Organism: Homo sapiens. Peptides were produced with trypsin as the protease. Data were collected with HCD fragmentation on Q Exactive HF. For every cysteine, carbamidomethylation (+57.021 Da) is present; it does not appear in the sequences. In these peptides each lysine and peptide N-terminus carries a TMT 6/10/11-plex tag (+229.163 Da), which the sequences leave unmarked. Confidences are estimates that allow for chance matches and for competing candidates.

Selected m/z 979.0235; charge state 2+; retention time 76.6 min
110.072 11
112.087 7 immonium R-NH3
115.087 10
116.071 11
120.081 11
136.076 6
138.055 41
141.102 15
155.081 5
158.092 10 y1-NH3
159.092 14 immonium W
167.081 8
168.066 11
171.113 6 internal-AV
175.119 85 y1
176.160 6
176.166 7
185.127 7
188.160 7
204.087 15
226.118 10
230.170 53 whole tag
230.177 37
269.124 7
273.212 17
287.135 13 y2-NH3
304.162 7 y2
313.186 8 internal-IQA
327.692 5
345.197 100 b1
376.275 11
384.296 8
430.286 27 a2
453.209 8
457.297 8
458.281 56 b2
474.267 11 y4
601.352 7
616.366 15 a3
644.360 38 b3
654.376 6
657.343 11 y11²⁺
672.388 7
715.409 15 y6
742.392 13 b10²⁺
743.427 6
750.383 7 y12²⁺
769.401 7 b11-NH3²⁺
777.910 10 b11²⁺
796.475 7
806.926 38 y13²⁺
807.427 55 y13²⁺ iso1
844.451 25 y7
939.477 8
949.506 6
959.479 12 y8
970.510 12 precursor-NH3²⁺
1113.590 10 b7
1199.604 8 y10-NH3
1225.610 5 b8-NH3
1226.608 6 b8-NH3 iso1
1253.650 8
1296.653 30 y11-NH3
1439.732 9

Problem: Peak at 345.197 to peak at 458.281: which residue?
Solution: Spacing 113.084 -> leucine or isoleucine (L/I), residue mass 113.084.

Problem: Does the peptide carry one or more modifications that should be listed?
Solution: No, none.

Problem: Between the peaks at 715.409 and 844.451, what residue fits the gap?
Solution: A residue mass of 129.043, that of glutamate (E), matches the observed gap of 129.042.

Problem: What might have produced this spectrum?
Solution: DIWPTRDEIQAVER [0.99]

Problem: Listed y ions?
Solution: y1, y2, y4, y6, y7, y8, y11, y12 and y13.

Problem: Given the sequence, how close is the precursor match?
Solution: Error +2.9 ppm vs. calculated m/z 979.0207.

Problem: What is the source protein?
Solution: Cytoplasmic aconitate hydratase (ACO1, P21399), residues 588 to 601.

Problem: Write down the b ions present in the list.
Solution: b1, b2, b3, b7, b10 and b11.